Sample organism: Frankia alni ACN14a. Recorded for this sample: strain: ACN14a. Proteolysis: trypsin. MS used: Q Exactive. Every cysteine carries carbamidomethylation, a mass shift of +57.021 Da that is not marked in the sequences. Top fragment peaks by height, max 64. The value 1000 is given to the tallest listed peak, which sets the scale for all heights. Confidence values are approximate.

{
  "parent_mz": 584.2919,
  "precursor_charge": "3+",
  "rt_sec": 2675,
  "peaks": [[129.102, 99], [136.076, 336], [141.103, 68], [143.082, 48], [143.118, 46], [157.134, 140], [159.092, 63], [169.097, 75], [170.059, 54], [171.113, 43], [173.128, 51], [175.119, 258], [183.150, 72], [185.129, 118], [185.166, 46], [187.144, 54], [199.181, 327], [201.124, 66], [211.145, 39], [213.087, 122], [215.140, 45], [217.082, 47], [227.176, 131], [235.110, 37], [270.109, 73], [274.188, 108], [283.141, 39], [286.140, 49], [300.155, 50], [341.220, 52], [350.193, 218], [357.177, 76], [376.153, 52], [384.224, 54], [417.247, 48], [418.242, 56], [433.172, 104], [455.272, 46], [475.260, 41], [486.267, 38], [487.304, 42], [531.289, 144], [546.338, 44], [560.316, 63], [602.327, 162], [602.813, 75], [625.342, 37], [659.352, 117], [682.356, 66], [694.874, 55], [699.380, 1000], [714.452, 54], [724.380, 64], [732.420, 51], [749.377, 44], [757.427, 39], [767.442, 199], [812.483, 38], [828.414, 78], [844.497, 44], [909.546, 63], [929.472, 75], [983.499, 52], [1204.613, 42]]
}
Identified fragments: 175.12 is y1 | 417.25 is y3 | 531.29 is y4 | 602.33 is y5 | 699.38 is y6 | 350.19 is y6²⁺ | 828.41 is y7 | 929.47 is y8 | 227.18 is b2 | 682.36 is y6-NH3 | 199.18 is a2 | 141.10 is int(PA-CO) | 169.10 is int(PA) | 213.09 is int(PD) | 270.11 is int(GPD) | 283.14 is int(PAN) | 357.18 is int(NLE) | 376.15 is int(PDY) | 433.17 is int(YGPD) | 136.08 is imm(Y)
Top candidate: IIYGPDYTEPANLER [99%]
Modifications: none
Chemical formula: C79H119N19O26
Monoisotopic mass: 1749.8574 Da
Cleavages seen: 8 of 14
Protein match: Serine/threonine protein phosphatase (FRAAL0280, Q0RTY8)
Location: 831-845
Observed mass: 1749.854 Da
Residues the ladder does not order: Y3-Y7, L13-E14